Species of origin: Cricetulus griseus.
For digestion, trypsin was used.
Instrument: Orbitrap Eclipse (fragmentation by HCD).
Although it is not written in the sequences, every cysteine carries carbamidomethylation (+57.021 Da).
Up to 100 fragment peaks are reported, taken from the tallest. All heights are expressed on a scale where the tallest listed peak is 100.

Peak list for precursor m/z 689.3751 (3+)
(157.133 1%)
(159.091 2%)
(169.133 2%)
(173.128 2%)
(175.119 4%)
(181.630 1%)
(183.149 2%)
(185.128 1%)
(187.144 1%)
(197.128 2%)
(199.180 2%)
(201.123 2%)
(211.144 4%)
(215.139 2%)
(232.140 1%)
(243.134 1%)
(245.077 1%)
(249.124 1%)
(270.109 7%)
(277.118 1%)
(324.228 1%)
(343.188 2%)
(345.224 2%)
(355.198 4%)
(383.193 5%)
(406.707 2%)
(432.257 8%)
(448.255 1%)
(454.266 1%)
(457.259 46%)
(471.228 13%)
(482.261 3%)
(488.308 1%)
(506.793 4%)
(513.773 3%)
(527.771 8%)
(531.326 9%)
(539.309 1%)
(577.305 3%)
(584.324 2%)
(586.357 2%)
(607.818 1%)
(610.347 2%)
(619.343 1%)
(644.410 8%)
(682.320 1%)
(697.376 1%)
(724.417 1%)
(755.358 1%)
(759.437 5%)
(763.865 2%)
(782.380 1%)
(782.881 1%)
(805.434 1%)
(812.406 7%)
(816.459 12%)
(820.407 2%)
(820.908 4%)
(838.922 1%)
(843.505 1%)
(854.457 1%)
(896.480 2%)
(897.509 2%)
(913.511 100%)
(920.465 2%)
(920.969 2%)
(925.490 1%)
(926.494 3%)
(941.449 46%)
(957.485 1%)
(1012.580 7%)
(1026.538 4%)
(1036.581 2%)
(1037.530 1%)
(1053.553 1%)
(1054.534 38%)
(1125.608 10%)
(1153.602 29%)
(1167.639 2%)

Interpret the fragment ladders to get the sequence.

A precursor at m/z 689.3751 with charge 3+ means a neutral mass of 2065.103 Da.

Take water plus a proton (19.018) as the start and read the y series from the C-terminus:
y1 175.119: +156.101 = R
y2 232.140: +57.021 = G
y3 345.224: +113.084 = L/I
y4 432.257: +87.033 = S
y5 531.326: +99.069 = V
y6 644.410: +113.084 = L/I
y7 759.437: +115.027 = D
y8 816.459: +57.022 = G
y9 913.511: +97.052 = P
y10 1012.580: +99.069 = V
Taking the last y ion from MH+ leaves 1053.53 = a stretch of undetermined residues

Reading from the N-terminal end, the b series starts at a proton (1.007):
b2 343.188: +342.181 = possibly R + W (order not shown)
b4 539.309: +196.121 = possibly P + V (order not shown)
b5 610.347: +71.038 = A
b6 697.376: +87.029 = S
b7 812.406: +115.030 = D
b8 941.449: +129.043 = E
b9 1054.534: +113.085 = L/I
b10 1153.602: +99.068 = V

From these steps alone: <gap 342.181><gap 196.121>ASDELVPGDLVSLGR. Each L may be isoleucine.

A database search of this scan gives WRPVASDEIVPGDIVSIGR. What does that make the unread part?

342.181: WR, 342.180 by calculation
196.121: PV, 196.121 by calculation
Whole peptide: calculated 2065.096 Da, measured 2065.103.

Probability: 99%
Fragment annotation: y(1) +R at 175.119 | y(2) +G at 232.140 | y(3) +I at 345.224 | y(4) +S at 432.257 | y(5) +V at 531.326 | y(6) +I at 644.410 | y(7) +D at 759.437 | y(8) +G at 816.459 | y(9) +P at 913.511 | y(9)^2 at 457.259 | y(10) +V at 1012.580 | y(10)^2 at 506.793 | b(2) +WR at 343.188 | b(4) +PV at 539.309 | b(5) +A at 610.347 | b(6) +S at 697.376 | b(7) +D at 812.406 | b(7)^2 at 406.707 | b(8) +E at 941.449 | b(8)^2 at 471.228 | b(9) +I at 1054.534 | b(9)^2 at 527.771 | b(10) +V at 1153.602 | b(10)^2 at 577.305 | y(9)-17 at 896.480 | y(9)-18^2 at 448.255 | y(12)-17^2 at 619.343 | y(16)-17^2 at 805.434 | a(9) at 1026.538 | a(10) at 1125.608 | int PV-28 at 169.133 | int SI-28 at 173.128 | int PV at 197.128 | int SI at 201.123 | int EI-28 at 215.139 | int EI at 243.134 | int DE at 245.077 | int PGD at 270.109 | int PVAS at 355.198 | int PGDI at 383.193 | int PGDIV at 482.261 | immonium W at 159.091